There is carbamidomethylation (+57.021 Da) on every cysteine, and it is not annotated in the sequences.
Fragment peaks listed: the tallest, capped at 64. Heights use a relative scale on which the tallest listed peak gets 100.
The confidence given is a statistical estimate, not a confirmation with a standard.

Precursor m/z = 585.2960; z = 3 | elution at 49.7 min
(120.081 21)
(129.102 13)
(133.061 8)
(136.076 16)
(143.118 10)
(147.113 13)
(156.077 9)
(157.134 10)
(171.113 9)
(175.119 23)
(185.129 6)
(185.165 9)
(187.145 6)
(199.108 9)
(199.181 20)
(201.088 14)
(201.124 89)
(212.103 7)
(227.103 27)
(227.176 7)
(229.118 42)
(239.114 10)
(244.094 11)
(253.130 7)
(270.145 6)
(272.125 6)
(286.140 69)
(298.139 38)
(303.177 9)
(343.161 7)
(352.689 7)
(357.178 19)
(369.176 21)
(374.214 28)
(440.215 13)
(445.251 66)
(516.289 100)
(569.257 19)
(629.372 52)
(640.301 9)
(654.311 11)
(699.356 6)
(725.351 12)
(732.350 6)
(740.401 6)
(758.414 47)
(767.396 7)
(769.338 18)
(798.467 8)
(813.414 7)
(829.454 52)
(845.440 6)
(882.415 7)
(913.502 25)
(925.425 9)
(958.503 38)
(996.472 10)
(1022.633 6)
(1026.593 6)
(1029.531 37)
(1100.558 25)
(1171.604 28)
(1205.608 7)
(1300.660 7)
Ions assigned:
143.118 → internal LG-CO
157.134 → internal LA-CO
171.113 → internal LG
175.119 → y1+
185.129 → internal LA
199.108 → internal PQ[+0.9840]-CO
201.088 → internal Q[+0.9840]A
201.124 → a2+
227.103 → internal PQ[+0.9840]
229.118 → b2+
272.125 → internal Q[+0.9840]AA
286.140 → b3+
298.139 → internal APQ[+0.9840]
303.177 → y2+
343.161 → internal Q[+0.9840]AAA
357.178 → b4+
369.176 → internal APQ[+0.9840]A
374.214 → y3+
440.215 → internal PQ[+0.9840]AAA
445.251 → y4+
516.289 → y5+
569.257 → internal PQ[+0.9840]AAAE
629.372 → y6+
654.311 → b7+
699.356 → y14++
725.351 → b8+
740.401 → y7-H2O+
758.414 → y7+
829.454 → y8+
925.425 → b10+
958.503 → y9+
996.472 → b11+
1029.531 → y10+
1100.558 → y11+
1171.604 → y12+
1300.660 → y13+
Peptide call: DLGAPQ[+0.9840]AAAEAELAAAQR
How sure: probable
Mods: deamidation on Q6
Monoisotopic mass: 1752.8642 Da
Precursor error: +1.1 ppm
Bonds covered: 16 of 17
Measured neutral mass: 1752.866 Da

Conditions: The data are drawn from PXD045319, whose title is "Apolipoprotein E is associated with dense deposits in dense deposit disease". Species sampled: Homo sapiens. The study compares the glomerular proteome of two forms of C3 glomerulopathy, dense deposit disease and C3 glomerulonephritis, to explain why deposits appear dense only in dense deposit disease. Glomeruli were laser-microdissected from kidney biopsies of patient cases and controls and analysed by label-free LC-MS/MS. The sample: material: laser-microdissected glomeruli (FFPE kidney biopsy). Proteolysis was carried out with trypsin.